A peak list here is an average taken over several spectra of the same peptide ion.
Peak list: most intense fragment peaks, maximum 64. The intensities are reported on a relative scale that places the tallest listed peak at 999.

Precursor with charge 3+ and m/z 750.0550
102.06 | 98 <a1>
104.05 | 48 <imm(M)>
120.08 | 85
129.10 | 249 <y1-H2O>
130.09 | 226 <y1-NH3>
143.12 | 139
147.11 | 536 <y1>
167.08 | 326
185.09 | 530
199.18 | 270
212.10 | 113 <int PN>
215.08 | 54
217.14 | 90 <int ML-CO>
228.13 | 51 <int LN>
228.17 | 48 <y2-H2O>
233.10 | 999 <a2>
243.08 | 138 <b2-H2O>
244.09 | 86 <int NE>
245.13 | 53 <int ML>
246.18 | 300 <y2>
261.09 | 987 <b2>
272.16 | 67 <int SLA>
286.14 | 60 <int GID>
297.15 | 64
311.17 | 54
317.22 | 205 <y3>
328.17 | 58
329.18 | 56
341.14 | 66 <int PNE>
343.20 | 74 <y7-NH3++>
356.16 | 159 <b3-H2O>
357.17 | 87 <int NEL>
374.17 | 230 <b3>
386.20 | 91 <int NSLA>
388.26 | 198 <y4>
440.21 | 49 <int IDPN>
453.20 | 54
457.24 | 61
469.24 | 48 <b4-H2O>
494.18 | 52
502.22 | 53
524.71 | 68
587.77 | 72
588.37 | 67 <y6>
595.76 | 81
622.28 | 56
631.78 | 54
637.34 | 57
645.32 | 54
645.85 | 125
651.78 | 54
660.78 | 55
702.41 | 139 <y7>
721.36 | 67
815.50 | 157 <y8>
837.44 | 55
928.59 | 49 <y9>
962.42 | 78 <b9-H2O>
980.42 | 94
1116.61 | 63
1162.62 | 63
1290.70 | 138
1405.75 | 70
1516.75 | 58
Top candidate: EMLIADGIDPNELLNSLAAVK plus a sodium ion in place of a proton (+21.982 Da), site not determined
P(correct): 99%
Protein: DNA-binding protein H-NS (hns, P0ACF8) | Protein positions: 63-83 | Organism: Escherichia coli

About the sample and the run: The sample was sourced from Escherichia coli. Ion dissociation was performed by HCD.